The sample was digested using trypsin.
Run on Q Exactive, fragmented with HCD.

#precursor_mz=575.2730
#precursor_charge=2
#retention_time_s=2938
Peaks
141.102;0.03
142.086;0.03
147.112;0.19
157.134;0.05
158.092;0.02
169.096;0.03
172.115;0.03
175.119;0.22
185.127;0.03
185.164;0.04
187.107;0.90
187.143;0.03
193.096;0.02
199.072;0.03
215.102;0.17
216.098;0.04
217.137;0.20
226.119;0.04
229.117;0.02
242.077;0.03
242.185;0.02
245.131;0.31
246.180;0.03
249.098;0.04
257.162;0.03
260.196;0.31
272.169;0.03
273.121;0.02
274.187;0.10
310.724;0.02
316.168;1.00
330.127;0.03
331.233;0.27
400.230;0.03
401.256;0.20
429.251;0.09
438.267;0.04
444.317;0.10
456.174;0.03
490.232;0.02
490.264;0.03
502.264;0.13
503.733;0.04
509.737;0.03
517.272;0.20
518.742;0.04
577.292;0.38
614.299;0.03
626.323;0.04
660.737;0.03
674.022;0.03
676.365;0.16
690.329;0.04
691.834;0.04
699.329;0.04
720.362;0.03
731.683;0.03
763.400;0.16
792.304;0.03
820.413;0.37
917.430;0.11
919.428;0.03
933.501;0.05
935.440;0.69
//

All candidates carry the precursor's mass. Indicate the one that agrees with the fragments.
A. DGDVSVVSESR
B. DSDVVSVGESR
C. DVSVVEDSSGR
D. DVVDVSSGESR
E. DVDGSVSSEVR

Answer E: DVDGSVSSEVR. Matches (b and y ions) = 4 for A, 1 for B, 3 for C, 3 for D and 10 for E.

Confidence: near certain
Peak annotations:
158.092  y1-17
175.119  y1
187.107  a2
215.102  b2
229.117  internal EV
257.162  y2-17
274.187  y2
330.127  b3
456.174  b5-18
490.264  y4
577.292  y5
676.365  y6
763.400  y7
820.413  y8
917.430  y9-18
935.440  y9